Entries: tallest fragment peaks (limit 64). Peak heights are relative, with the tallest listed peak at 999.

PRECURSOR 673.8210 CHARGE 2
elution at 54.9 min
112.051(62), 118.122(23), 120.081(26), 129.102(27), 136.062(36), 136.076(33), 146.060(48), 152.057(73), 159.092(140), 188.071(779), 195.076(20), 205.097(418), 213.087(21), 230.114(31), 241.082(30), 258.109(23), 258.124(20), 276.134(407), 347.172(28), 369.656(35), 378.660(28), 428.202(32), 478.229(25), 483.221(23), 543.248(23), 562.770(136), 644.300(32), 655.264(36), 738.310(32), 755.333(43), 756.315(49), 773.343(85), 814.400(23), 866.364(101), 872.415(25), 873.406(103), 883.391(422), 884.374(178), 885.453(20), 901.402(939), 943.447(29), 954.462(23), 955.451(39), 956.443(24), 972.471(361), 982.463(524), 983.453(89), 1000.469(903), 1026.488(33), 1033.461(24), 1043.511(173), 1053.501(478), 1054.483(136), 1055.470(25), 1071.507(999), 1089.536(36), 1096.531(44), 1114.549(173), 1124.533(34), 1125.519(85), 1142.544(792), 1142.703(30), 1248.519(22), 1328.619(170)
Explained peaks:
* 205.097 = y1
* 276.134 = y2
* 347.172 = y3
* 1089.536 = y9
* 258.109 = b2
* 543.248 = b4
* 773.343 = b6
* 901.402 = b7
* 1000.469 = b8
* 1071.507 = b9
* 1142.544 = b10
* 258.124 = y2-H2O
* 241.082 = b2-NH3
* 655.264 = b5-NH3
* 755.333 = b6-H2O
* 756.315 = b6-NH3
* 378.660 = b6-NH3^2+
* 883.391 = b7-H2O
* 884.374 = b7-NH3
* 982.463 = b8-H2O
* 1053.501 = b9-H2O
* 1054.483 = b9-NH3
* 1124.533 = b10-H2O
* 1125.519 = b10-NH3
* 562.770 = b10-H2O^2+
* 230.114 = a2
* 873.406 = a7
* 972.471 = a8
* 1043.511 = a9
* 1114.549 = a10
* 159.092 = immonium W
Top hit: QEERETQVAAW - very high
Molecular formula: C57H87N17O21 | Precursor error: +0.9 ppm | Matched intensity: 79% | Bonds covered: 7 of 10 | From protein: HAUS augmin-like complex subunit 1 (HAUS1, Q96CS2) | Species: Homo sapiens | Measured neutral mass: 1345.627 Da | Stretches of unproven order: Q1-E2, E3-R4, E5-T6

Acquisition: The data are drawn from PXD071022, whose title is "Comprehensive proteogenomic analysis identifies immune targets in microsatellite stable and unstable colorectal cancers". The sample was sourced from Homo sapiens. Conditions of this sample: material: primary tumor tissue (sigmoid colon); clinical group: colon adenocarcinoma; extract: HLA class I peptides (W6/32 immunoprecipitation). The peptides went into the measurement without being digested by a protease. The mass spectrometer used for acquisition was Orbitrap Ascend.